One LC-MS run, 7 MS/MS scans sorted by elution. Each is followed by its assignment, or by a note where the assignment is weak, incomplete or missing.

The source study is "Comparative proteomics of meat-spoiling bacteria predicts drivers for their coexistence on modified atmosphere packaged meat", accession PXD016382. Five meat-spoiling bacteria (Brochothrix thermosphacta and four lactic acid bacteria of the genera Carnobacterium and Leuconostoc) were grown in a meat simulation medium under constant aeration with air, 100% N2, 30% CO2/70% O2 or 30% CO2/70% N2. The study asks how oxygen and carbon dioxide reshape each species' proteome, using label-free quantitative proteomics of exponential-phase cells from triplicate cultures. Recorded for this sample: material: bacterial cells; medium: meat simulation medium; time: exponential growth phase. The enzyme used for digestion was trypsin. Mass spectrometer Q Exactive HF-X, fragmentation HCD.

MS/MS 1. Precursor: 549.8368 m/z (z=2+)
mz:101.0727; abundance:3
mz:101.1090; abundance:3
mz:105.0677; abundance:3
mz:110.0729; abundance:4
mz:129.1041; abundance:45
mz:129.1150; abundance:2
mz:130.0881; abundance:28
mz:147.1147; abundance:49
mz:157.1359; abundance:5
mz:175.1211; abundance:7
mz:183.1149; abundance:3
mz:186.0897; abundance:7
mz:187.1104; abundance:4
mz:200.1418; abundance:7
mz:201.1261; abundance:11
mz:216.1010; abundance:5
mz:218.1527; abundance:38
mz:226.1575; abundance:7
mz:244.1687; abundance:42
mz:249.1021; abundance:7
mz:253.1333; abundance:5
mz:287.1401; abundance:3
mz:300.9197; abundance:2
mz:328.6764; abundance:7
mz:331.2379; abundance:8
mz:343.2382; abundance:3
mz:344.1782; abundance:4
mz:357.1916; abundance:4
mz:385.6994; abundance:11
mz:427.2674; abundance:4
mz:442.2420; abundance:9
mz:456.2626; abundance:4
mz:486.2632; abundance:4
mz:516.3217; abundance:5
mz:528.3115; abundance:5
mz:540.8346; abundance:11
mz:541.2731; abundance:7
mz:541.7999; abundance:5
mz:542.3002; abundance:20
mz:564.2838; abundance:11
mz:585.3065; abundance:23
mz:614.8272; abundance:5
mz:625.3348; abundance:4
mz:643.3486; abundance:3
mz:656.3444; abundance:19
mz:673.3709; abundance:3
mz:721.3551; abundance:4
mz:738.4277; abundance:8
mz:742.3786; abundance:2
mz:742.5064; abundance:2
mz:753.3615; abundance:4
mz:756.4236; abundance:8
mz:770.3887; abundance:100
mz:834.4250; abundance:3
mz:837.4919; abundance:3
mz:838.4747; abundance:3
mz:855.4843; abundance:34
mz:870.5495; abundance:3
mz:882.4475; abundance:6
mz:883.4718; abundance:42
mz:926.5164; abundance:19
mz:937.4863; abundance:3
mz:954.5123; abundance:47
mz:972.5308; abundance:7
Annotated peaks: 147.11 [y1]; 244.17 [y2]; 343.24 [y3]; 870.55 [y7]; 542.30 [b4]; 643.35 [b5]; 129.10 [y1-H2O]; 130.09 [y1-NH3]; 226.16 [y2-H2O]; 427.27 [y7-NH3^2+]; 625.33 [b5-H2O]; 738.43 [b6-H2O]; 837.49 [b7-H2O]; 838.47 [b7-NH3]; 201.13 [a2]; 540.83 [parent-H2O^2+]; 101.07 [immonium Q]; 101.11 [immonium K]
Proposed sequence: EVQK(+57.02)TIVPK
Assignment confidence: moderate
Runners-up: (+57.02)-EVQKTIVPK (very weak)
The fragments leave the site open.

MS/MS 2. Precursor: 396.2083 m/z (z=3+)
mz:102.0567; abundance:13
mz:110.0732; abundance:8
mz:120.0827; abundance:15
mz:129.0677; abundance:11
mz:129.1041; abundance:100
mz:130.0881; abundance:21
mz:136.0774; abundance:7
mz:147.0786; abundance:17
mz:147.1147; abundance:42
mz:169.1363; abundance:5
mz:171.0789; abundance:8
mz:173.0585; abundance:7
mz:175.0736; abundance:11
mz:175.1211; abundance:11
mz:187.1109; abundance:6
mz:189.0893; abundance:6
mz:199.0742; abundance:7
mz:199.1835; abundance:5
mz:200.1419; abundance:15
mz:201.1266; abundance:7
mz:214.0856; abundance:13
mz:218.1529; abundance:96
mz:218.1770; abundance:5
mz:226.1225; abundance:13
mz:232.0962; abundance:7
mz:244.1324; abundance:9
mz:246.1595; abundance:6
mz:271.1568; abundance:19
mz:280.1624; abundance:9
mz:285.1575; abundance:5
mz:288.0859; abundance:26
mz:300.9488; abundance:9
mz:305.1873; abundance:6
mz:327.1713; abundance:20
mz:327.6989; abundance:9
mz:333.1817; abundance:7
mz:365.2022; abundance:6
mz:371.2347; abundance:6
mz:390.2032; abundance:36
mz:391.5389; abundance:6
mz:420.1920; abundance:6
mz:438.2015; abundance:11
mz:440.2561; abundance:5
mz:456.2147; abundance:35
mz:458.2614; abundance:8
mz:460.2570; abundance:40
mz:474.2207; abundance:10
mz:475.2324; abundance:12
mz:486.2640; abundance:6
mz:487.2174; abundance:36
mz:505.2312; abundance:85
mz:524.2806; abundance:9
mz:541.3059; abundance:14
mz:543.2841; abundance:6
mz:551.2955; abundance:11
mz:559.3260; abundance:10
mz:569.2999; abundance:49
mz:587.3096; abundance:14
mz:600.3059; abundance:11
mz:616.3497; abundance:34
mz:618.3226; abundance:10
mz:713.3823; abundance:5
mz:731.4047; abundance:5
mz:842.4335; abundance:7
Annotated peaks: none made
Proposed sequence: not identified

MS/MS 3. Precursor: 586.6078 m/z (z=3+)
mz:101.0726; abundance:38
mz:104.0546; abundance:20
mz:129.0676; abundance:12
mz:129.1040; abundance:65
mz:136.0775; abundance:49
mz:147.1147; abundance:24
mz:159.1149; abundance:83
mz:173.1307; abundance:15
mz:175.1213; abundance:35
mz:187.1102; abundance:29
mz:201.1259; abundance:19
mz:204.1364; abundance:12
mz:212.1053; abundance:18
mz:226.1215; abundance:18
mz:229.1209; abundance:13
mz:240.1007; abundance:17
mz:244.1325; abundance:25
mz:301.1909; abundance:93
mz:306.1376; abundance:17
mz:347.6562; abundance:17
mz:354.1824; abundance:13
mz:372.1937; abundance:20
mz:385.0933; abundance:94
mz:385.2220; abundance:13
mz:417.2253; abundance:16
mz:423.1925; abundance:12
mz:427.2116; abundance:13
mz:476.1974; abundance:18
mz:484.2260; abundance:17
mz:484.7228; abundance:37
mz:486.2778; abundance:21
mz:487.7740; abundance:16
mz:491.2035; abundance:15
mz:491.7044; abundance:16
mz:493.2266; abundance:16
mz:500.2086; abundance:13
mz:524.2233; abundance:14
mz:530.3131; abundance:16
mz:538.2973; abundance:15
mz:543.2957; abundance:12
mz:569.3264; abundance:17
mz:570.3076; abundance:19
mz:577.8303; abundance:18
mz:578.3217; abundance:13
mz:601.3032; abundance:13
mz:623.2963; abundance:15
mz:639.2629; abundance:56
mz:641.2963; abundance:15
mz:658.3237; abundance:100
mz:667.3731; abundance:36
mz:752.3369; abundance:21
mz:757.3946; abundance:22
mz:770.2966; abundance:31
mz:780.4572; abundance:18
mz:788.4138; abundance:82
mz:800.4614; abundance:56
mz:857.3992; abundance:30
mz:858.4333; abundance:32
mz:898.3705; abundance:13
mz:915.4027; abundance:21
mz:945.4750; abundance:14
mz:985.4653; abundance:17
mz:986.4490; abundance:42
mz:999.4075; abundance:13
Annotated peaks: 147.11 [y1]; 204.14 [y2]; 301.19 [y3]; 486.28 [y5]; 601.30 [y6]; 658.32 [y7]; 757.39 [y8]; 858.43 [y9]; 476.20 [b4]; 639.26 [b5]; 770.30 [b6]; 898.37 [b7]; 999.41 [b8]; 500.21 [b8^2+]; 129.10 [y1-H2O]; 187.11 [y2-NH3]; 641.30 [y7-NH3]; 491.20 [b8-H2O^2+]; 491.70 [b8-NH3^2+]; 524.22 [int. YMQT]; 101.07 [immonium Q]; 104.05 [immonium M]; 136.08 [immonium Y]
Proposed sequence: DRGM(+15.99)YMQTVGDANPGK selected as M+2
Assignment confidence: very strong
Runners-up: nothing close

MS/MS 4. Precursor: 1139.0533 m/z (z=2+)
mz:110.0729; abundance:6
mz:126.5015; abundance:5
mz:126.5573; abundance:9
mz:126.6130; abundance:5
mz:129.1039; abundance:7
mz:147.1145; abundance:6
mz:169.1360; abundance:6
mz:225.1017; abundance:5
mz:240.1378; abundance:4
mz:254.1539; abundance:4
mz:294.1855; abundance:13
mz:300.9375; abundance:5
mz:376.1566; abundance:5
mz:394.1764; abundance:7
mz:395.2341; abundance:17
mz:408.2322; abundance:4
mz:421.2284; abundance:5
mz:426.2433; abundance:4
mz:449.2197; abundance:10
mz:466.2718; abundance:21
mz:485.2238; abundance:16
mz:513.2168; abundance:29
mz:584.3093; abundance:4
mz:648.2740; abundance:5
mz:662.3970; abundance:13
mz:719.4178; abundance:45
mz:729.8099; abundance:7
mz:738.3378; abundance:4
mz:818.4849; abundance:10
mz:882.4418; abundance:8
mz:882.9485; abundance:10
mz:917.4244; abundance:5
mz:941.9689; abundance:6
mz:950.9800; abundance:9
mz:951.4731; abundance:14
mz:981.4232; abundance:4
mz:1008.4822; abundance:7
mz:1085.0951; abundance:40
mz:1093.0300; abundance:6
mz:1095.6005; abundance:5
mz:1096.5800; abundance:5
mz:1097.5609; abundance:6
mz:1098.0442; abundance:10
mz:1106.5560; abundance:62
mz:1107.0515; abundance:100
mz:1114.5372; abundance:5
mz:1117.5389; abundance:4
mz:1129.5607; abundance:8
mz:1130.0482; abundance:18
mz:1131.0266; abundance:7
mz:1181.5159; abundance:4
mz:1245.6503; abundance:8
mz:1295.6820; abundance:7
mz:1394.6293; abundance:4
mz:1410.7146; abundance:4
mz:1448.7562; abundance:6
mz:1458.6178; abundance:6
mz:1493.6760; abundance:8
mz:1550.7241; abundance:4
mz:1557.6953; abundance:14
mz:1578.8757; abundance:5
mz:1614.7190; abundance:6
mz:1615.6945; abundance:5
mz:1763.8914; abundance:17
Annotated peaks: 147.11 [y1]; 294.19 [y2]; 395.23 [y3]; 466.27 [y4]; 662.40 [y6]; 719.42 [y7]; 818.48 [y8]; 1095.60 [y10]; 1295.68 [y12]; 1410.71 [y13]; 1763.89 [y16]; 882.44 [y16^2+]; 950.98 [y17^2+]; 1008.48 [y18^2+]; 376.16 [b3]; 513.22 [b4]; 738.34 [b6]; 981.42 [b8]; 1181.52 [b10]; 648.27 [b11^2+]; 1458.62 [b12]; 729.81 [b12^2+]; 1557.70 [b13]; 1614.72 [b14]; 129.10 [y1-H2O]; 941.97 [y17-H2O^2+]; 449.22 [b4-CH4SO]; 917.42 [b8-CH4SO]; 1493.68 [b13-CH4SO]; 485.22 [a4]; 1106.56 [parent-CH4SO^2+]; 1129.56 [parent-H2O^2+]; 1130.05 [parent-NH3^2+]; 254.15 [int. VGP]; 110.07 [immonium H]; 882.95 [y16^2+ 13C]; 951.47 [y17^2+ 13C]; 1107.05 [parent-CH4SO^2+ 13C]
Proposed sequence: M(+15.99)IDHPQQDAENYVGPVATFK selected as M+1
Assignment confidence: very strong
Runners-up: nothing close

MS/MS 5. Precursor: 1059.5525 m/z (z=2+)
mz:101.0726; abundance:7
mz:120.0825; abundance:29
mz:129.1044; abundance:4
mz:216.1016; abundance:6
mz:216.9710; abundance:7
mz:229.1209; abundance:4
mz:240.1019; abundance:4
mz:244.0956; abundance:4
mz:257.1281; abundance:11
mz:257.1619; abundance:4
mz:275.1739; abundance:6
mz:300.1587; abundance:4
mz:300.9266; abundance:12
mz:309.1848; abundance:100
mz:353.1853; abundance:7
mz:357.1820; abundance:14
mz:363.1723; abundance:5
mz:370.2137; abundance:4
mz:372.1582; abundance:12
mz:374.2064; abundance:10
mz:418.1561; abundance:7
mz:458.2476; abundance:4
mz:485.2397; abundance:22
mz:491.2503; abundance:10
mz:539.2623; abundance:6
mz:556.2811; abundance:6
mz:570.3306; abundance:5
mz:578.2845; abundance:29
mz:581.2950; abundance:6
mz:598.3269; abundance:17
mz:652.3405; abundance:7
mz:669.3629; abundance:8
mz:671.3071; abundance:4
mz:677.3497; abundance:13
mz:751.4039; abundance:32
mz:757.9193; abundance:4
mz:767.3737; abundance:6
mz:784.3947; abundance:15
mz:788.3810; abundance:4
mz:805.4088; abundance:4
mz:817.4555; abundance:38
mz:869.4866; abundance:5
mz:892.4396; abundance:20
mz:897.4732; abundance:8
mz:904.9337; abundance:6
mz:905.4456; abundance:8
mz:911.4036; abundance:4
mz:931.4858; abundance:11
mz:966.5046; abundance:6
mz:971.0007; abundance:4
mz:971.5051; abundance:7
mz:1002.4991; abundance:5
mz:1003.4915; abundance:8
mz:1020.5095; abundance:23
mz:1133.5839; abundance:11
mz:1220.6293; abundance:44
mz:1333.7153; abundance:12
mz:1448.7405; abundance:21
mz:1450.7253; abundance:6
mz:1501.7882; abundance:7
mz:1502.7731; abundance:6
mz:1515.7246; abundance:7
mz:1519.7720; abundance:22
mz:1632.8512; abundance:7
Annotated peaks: 275.17 [y2]; 491.25 [y4]; 578.28 [y5]; 677.35 [y6]; 805.41 [y7]; 892.44 [y8]; 1020.51 [y9]; 1133.58 [y10]; 1220.63 [y11]; 1333.72 [y12]; 1448.74 [y13]; 1519.77 [y14]; 1632.85 [y15]; 1002.50 [y18^2+]; 229.12 [b2]; 357.18 [b3]; 485.24 [b4]; 598.33 [b5]; 669.36 [b6]; 784.39 [b7]; 897.47 [b8]; 129.10 [y1-H2O]; 257.16 [y2-H2O]; 788.38 [y7-NH3]; 1003.49 [y9-NH3]; 1501.79 [y14-H2O]; 1502.77 [y14-NH3]; 581.30 [b5-NH3]; 652.34 [b6-NH3]; 767.37 [b7-NH3]; 966.50 [b9-H2O]; 570.33 [a5]; 869.49 [a8]; 216.10 [int. QS]; 244.10 [int. DQ]; 257.13 [int. QQ]; 300.16 [int. LAD]; 370.21 [int. QQL]; 101.07 [immonium Q]
Proposed sequence: LDQQLADISIQSQVSSEQK selected as M+1
Assignment confidence: very strong
Runners-up: nothing close

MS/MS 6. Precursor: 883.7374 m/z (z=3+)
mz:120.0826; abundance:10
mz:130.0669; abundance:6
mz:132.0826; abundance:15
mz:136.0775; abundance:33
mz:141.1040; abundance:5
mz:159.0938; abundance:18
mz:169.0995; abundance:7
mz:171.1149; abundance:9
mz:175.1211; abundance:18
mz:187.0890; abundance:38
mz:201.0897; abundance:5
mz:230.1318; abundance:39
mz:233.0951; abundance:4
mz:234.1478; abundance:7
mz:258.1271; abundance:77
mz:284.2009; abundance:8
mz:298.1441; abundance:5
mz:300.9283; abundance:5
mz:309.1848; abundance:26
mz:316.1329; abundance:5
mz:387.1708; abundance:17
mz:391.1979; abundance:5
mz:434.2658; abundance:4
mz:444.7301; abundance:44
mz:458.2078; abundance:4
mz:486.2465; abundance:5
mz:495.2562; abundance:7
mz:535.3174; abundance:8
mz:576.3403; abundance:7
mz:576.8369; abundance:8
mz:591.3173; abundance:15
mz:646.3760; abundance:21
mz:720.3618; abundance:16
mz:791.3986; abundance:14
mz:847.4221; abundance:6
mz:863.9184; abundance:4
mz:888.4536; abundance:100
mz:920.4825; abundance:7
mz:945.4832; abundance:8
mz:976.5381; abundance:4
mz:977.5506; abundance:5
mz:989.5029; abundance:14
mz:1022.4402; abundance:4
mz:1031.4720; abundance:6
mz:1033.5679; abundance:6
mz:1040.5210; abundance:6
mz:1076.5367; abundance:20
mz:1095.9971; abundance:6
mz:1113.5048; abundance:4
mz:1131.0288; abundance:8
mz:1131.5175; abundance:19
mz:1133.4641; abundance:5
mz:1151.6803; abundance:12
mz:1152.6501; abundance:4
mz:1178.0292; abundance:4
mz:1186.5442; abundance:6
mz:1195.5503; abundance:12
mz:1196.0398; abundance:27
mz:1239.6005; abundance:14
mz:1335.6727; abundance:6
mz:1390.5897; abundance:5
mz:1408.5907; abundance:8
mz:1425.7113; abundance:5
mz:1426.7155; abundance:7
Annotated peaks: 175.12 [y1]; 391.20 [y3]; 591.32 [y5]; 720.36 [y6]; 791.40 [y7]; 888.45 [y8]; 444.73 [y8^2+]; 989.50 [y9]; 495.26 [y9^2+]; 1076.54 [y10]; 1239.60 [y11]; 1425.71 [y13]; 1195.55 [y21^2+]; 258.13 [b2]; 387.17 [b3]; 458.21 [b4]; 1408.59 [b12]; 486.25 [y9-H2O^2+]; 1186.54 [y21-H2O^2+]; 1390.59 [b12-H2O]; 230.13 [a2]; 141.10 [int. PA-CO]; 169.10 [int. PA]; 201.09 [int. EA]; 298.14 [int. PAE]; 316.13 [int. WE]; 136.08 [immonium Y]; 159.09 [immonium W]; 1426.72 [y13 13C]
Proposed sequence: AWEAEDGYHYSVYSTPAESLTDR selected as M+2
Assignment confidence: very strong
Runners-up: nothing close

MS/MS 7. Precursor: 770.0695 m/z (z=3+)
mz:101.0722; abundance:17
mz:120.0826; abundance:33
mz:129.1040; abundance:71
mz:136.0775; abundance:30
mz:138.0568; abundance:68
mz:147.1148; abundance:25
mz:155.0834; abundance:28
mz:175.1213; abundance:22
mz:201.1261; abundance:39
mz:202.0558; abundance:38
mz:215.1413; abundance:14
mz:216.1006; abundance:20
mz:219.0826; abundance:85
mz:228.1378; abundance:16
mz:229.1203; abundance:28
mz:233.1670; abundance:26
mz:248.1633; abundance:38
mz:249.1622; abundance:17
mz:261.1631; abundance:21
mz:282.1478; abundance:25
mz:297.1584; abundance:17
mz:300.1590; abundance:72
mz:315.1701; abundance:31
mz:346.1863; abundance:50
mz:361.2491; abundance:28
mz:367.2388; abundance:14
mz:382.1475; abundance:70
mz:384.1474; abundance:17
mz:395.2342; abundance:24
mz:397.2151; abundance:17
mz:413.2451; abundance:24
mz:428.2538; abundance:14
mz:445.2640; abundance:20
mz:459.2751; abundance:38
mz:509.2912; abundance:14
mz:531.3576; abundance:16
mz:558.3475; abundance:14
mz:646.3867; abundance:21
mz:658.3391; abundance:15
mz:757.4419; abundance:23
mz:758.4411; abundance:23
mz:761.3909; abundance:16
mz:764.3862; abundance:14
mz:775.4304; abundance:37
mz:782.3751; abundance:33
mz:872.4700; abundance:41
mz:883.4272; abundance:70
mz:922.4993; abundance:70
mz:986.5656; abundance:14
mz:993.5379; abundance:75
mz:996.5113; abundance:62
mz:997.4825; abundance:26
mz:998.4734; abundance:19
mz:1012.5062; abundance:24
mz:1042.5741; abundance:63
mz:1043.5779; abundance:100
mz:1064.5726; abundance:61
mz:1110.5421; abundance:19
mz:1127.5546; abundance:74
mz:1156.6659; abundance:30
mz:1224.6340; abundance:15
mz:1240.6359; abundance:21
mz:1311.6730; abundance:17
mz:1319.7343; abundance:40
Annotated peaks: 147.11 [y1]; 248.16 [y2]; 361.25 [y3]; 531.36 [y5]; 646.39 [y6]; 775.43 [y7]; 922.50 [y8]; 993.54 [y9]; 1064.57 [y10]; 1012.51 [y19^2+]; 658.34 [b12^2+]; 129.10 [y1-H2O]; 315.17 [int. DKA]; 101.07 [immonium Q]; 120.08 [immonium F]
Proposed sequence: (+43.01)-KLTEDKAESAQAAFEDAVITK
Assignment confidence: weak
Runners-up: nothing close